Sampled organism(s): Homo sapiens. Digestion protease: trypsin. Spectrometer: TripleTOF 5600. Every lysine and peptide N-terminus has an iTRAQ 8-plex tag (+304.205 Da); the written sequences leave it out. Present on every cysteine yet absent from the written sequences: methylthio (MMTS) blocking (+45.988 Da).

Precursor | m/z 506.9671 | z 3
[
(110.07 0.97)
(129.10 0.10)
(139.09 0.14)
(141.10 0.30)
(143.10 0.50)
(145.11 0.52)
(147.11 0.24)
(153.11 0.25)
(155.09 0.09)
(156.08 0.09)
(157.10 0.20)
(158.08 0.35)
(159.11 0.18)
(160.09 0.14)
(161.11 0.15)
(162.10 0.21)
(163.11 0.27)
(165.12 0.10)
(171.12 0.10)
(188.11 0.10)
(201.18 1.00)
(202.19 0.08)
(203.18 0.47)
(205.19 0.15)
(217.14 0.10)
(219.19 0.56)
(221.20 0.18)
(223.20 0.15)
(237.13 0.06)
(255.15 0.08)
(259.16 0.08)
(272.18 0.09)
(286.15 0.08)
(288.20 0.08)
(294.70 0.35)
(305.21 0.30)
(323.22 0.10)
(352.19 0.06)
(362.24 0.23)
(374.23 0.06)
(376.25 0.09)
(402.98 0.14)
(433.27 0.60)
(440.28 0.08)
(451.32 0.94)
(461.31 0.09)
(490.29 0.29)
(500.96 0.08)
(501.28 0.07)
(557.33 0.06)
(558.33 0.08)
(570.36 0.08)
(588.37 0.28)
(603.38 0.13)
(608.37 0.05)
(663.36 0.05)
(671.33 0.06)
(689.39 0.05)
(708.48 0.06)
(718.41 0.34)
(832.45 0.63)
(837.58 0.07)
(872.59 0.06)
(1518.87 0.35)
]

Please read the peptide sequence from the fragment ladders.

Precursor m/z 506.9671, charge 3+, neutral mass 1517.879 Da.

Take a proton (1.007) as the start and read the b series from the N-terminus:
b1 433.27: +432.26 = Q with the terminal +304.21
b2 490.29: +57.02 = G
b3 603.38: +113.09 = L/I
b4 718.41: +115.03 = D
b5 832.45: +114.04 = N
Last b ion to MH+ minus water: 668.43 = a gap (residues unknown)

From these steps alone: QGLDN[668.43]. Each L may be isoleucine.

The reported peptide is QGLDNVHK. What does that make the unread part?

The gap of 668.43 is VHK[iTRAQ8plex], calculated 668.428.
The whole peptide comes to 1517.878 Da, against 1517.879 measured.

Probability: 0.99
Fragment ions: y1 451.32 | y2 588.37 | y2++ 294.70 | b1 433.27 | b2 490.29 | b3 603.38 | b4 718.41 | b5 832.45 | precursor-H2O+++ 500.96 | precursor-NH3+++ 501.28 | precursor 1518.87 | H immonium 110.07 | tag ion 305.21